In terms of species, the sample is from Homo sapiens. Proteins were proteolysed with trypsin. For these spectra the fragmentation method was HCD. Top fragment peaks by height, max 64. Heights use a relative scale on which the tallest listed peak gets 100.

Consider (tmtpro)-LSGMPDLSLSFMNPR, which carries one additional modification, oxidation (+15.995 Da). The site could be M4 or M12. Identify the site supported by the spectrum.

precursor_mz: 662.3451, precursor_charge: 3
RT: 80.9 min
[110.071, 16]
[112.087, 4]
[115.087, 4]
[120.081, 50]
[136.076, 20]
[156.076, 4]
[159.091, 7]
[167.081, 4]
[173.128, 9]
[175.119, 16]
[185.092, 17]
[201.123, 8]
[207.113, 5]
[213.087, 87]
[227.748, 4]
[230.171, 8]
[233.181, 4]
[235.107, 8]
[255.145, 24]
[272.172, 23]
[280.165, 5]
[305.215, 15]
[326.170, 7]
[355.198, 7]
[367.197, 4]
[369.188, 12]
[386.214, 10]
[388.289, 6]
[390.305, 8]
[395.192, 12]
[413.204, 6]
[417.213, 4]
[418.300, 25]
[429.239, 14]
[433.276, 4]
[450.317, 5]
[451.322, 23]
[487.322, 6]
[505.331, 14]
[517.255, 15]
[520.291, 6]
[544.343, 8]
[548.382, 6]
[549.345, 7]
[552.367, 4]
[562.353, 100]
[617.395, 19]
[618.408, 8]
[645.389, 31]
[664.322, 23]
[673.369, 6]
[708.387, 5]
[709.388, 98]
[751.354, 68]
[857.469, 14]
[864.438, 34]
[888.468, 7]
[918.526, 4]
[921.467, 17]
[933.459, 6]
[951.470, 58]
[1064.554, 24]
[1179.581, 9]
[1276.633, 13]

Putting the modification on M4 matches b4 at 709.388, y6 at 751.354 and y8 at 951.470; putting it on M12 does not. (tmtpro)-LSGM(ox)PDLSLSFMNPR, with M4 as the site.

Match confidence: 99%
Identified fragments:
mz,ion
175.119,y1
272.172,y2
386.214,y3
517.255,y4
664.322,y5
751.354,y6
864.438,y7
951.470,y8
1064.554,y9
1179.581,y10
1276.633,y11
418.300,b1
505.331,b2
562.353,b3
709.388,b4
921.467,b6
255.145,y2-NH3
369.188,y3-NH3
933.459,y8-H2O
487.322,b2-H2O
544.343,b3-H2O
645.389,b4-CH4SO
857.469,b6-CH4SO
390.305,a1
173.128,internal LS-CO
185.092,internal PD-CO
201.123,internal LS
207.113,internal SF-CO
213.087,internal PD
235.107,internal SF
326.170,internal PDL
413.204,internal PDLS
112.087,immonium R-NH3
120.081,immonium F
305.215,tag ion